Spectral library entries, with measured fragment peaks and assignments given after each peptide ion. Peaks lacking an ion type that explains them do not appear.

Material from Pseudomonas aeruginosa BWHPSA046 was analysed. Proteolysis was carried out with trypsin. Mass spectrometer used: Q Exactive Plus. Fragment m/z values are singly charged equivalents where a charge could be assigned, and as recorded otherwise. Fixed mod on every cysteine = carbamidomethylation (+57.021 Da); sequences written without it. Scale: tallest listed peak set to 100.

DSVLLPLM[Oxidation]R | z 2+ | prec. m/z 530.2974
532.291=100 "y4"
468.294=74 "y4-CH4SO"
284.124=60 "b3-H2O"
86.097=59 "immonium L/I"
302.136=54 "b3"
694.462=47 "y6-CH4SO"
645.375=44 "y5"
758.461=41 "y6"
581.376=39 "y5-CH4SO"
415.219=20 "b4"
203.066=16 "b2"
175.119=15 "y1"
397.210=9 "b4-H2O"
175.072=7 "a2"
274.141=5 "a3"
185.056=5 "b2-H2O"
88.040=5 "a1"
Assignment confidence: almost certain, 98%

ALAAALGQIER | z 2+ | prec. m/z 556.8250
602.325=100 "y5"
928.519=89 "y9"
786.445=77 "y7"
185.128=73 "b2"
715.409=69 "y6"
857.482=68 "y8"
157.133=65 "a2"
256.165=53 "b3"
86.097=53 "immonium L/I"
327.203=24 "b4"
214.118=17 "int(AAA)"
398.239=17 "b5"
175.119=16 "y1"
143.081=13 "int(AA)"
370.243=9 "a5"
299.206=9 "a4"
545.303=7 "y4"
115.087=6 "int(AA-CO)"
304.163=4 "y2"
417.245=4 "y3"
585.298=3 "y5-NH3"
186.088=3 "int(GQ)"
102.055=3 "immonium E"
84.045=3 "immonium E-H2O"
143.118=2 "int(LG-CO)"
171.114=2 "int(LG)"
358.208=2 "y6++"
393.726=2 "y7++"
400.220=2 "y3-NH3"
698.386=2 "y6-NH3"
101.072=2 "immonium Q"
299.174=2 "int(LGQ)"
528.281=1 "y4-NH3"
769.414=1 "y7-NH3"
Assignment confidence: almost certain, 99%

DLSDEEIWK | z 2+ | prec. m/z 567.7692
86.097=100 "immonium L/I"
201.123=97 "a2"
906.419=50 "y7"
333.191=24 "y2"
229.118=16 "b2"
704.362=10 "y5"
819.384=9 "y6"
129.103=8 "y1-H2O"
147.113=8 "y1"
84.081=7 "immonium K-NH3"
461.152=7 "int(SDEE)"
159.092=5 "immonium W"
88.040=5 "a1"
446.277=4 "y3"
575.319=3 "y4"
102.056=3 "immonium E"
130.087=3 "y1-NH3"
Assignment confidence: almost certain, 99%

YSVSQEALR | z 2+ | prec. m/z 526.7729
703.372=100 "y6"
136.076=100 "immonium Y"
802.440=54 "y7"
86.097=43 "immonium L/I"
223.108=31 "a2"
889.475=31 "y8"
251.102=26 "b2"
175.119=23 "y1"
616.341=13 "y5"
488.284=11 "y4"
359.241=8 "y3"
233.093=7 "b2-H2O"
112.087=7 "immonium R-NH3"
187.108=7 "int(SV)"
332.161=7 "b3-H2O"
159.114=6 "int(SV-CO)"
288.204=5 "y2"
169.098=5 "int(SV-H2O)"
101.072=5 "immonium Q"
158.093=4 "y1-NH3"
84.045=4 "immonium E-H2O"
Assignment confidence: almost certain, 99%

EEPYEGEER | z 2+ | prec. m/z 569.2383
879.383=100 "y7"
619.268=31 "y5"
782.328=26 "y6"
233.128=22 "int(PY-CO)"
490.225=19 "y4"
231.098=14 "a2"
175.119=13 "y1"
261.124=9 "int(PY)"
304.162=9 "y2"
102.056=7 "a1"
84.045=7 "immonium E-H2O"
241.082=6 "b2-H2O"
338.137=6 "b3-H2O"
431.191=5 "y7-H2O++"
259.093=5 "b2"
390.163=4 "int(EPY)"
112.087=3 "immonium R-NH3"
136.076=3 "immonium Y"
158.092=2 "y1-NH3"
Assignment confidence: almost certain, 99%